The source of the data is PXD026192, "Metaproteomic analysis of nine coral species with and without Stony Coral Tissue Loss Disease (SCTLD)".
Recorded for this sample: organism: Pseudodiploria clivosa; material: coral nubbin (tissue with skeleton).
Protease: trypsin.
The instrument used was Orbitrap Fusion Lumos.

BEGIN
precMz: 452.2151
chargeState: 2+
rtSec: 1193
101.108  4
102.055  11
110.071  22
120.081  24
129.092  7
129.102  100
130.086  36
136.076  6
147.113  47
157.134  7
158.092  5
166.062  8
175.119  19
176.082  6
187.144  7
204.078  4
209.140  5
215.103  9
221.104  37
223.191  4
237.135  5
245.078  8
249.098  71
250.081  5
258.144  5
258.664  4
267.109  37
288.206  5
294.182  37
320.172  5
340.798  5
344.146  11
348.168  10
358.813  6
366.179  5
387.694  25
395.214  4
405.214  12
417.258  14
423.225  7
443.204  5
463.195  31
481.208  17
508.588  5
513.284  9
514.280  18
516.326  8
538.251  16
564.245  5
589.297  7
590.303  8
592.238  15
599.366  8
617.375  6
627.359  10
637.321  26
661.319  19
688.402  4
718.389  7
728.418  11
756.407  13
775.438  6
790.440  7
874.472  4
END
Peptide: EHVDEFK [confident]
PTMs: none; Formula: C40H58N10O14; Precursor mass error: +2.5 ppm; Explained intensity: 65%; Bonds covered: 6 of 6; Neutral mass: 902.416 Da
Ions assigned: 101.108 -> imm(K), 102.055 -> a1, 110.071 -> imm(H), 120.081 -> imm(F), 129.102 -> y1-H2O, 130.086 -> y1-NH3, 147.113 -> y1, 209.140 -> internal HV-CO, 215.103 -> internal VD, 237.135 -> internal HV, 245.078 -> internal DE, 249.098 -> b2-H2O, 267.109 -> b2, 294.182 -> y2, 344.146 -> internal VDE, 348.168 -> b3-H2O, 366.179 -> b3, 387.694 -> y6²⁺, 405.214 -> y3-H2O, 423.225 -> y3, 463.195 -> b4-H2O, 481.208 -> b4, 538.251 -> y4, 592.238 -> b5-H2O, 637.321 -> y5